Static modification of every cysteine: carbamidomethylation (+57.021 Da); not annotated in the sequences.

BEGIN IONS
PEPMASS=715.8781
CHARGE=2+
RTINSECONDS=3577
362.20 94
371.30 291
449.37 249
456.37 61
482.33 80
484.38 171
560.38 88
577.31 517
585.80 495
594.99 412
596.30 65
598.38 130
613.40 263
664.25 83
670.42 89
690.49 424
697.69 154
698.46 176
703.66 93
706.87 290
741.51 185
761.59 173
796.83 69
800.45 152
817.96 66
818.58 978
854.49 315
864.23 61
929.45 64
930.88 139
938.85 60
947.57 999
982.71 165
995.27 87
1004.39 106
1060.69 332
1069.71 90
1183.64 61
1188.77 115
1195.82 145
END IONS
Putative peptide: LEQIEGAIQSNTK
ID confidence: 99%
Modified residues: none
Monoisotopic mass: 1429.7413 Da
Error: +0.3 ppm
Intensity explained: 77%
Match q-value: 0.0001
Protein: cysteine-S-conjugate beta-lyase (NWMN_0350, A0A0H3K6W7)
Residues: 125-137
Neutral mass: 1429.742 Da
Peaks accounted for: y3 (362.20) | b3 (371.30) | y4 (449.37) | a4 (456.37) | b4 (484.38) | y5-NH3 (560.38) | y5 (577.31) | y11^2+ (594.99) | b5-NH3 (596.30) | b5 (613.40) | b6 (670.42) | y6 (690.49) | prec-H2O^2+ (706.87) | b7 (741.51) | y7 (761.59) | y8-H2O (800.45) | y8 (818.58) | b8 (854.49) | y9-H2O (929.45) | y9 (947.57) | b9 (982.71) | y10 (1060.69) | b10 (1069.71) | b11 (1183.64) | y11 (1188.77)

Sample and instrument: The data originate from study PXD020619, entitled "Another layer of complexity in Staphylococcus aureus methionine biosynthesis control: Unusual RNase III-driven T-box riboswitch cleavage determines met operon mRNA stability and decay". Sampled organism(s): Staphylococcus aureus subsp. aureus str. Newman. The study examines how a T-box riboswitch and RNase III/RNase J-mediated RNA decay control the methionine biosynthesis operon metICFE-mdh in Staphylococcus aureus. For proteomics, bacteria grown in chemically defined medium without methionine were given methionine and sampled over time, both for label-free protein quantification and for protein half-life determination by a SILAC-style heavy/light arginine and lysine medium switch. The proteins were cleaved with trypsin. Acquired with CID fragmentation. Fragment m/z values are accurate only to about 0.5.